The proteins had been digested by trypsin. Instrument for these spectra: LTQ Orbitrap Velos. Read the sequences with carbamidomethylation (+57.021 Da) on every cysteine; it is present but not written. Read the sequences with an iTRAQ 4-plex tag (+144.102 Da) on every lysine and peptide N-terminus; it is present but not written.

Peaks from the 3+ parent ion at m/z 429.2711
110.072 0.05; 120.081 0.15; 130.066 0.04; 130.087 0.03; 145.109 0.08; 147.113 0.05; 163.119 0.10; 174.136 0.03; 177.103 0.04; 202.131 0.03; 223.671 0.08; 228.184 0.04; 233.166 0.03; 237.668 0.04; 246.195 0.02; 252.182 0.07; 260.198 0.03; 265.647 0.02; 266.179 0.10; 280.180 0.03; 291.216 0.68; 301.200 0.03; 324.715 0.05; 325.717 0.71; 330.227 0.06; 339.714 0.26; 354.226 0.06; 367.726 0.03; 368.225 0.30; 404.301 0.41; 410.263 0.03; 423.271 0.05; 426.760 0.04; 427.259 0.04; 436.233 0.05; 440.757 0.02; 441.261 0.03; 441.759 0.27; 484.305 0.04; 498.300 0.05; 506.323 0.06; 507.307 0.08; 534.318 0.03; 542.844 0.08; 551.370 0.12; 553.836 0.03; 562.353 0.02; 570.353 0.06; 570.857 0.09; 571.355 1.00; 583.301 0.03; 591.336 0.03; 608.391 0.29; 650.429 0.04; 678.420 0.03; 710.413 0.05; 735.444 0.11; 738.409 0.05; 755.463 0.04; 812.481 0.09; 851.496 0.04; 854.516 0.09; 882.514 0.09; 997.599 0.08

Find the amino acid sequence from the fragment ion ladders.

In neutral form, the 3+ precursor at m/z 429.2711 has a mass of 1284.791 Da.

y series, C-terminal end first, starting from the mass of water plus a proton (19.018):
y1 291.216: +272.198 = K(+144.10)
y2 404.301: +113.085 = L/I
y3 551.370: +147.069 = F
y4 608.391: +57.021 = G
y5 755.463: +147.072 = F
y6 812.481: +57.018 = G
Final y -> MH+: 473.32 = perhaps G + K(+144.10), after taking off the terminal +144.10 (order unknown)

b ladder from the N-terminus, baseline proton = 1.007:
b1 202.131: +201.124 = G with the terminal +144.10
b? 678.420: +476.289 = an open gap
b? 735.444: +57.024 = G
b? 882.514: +147.070 = F
MH+ - H2O - last b ion: 385.27 = perhaps K(+144.10) + L/I (order unknown)

Across the two ladders, b 202.131 to the complement of y 812.481: 272.19 = K(+144.10)

The matching sequence is GKGFGFIK, which has a calculated mass of 1284.792 Da. Telling L from I takes more than these masses.

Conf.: 0.99
Annotation: imm(F) = 120.081, cleaved tag = 145.109, a1 = 174.136, b1 = 202.131, b2 2+ = 237.668, b3 2+ = 266.179, y1 = 291.216, internal-KG = 330.227, b4 2+ = 339.714, b5 2+ = 368.225, y2 = 404.301, precursor-H2O 3+ = 423.271, b6 2+ = 441.759, b7 2+ = 498.300, internal-KGFG = 534.318, y7 2+ = 542.844, y3 = 551.370, y4 = 608.391, a4 = 650.429, b4 = 678.420, b5 = 735.444, y5 = 755.463, y6 = 812.481, a6 = 854.516, b6 = 882.514